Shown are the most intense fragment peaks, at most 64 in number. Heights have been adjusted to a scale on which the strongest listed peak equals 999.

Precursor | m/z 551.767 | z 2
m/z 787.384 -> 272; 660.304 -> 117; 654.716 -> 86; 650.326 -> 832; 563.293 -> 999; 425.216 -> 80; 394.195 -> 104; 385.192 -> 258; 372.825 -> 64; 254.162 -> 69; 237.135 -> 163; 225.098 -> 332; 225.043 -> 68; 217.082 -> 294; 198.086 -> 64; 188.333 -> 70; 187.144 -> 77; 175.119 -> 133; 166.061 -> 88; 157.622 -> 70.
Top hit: TDVHSPGSFR
Probability: 99%
Modified residues: none
Calculated mass: 1101.5203 Da
Matched intensity: 80%
Bond coverage: 5 of 9
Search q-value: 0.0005
Stretches of unproven order: T1-D2, P6-F9
Explained peaks: 175.119 is y1+ | 217.082 is b2+ | 225.098 is internal HS | 237.135 is internal VH | 385.192 is y7-H2O++ | 394.195 is y7++ | 563.293 is y5+ | 650.326 is y6+ | 787.384 is y7+

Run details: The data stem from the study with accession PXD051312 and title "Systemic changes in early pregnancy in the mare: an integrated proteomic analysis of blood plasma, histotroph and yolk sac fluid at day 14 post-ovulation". The sample under study is from Equus caballus. Enzyme used for proteolysis: trypsin. Dissociation method: HCD.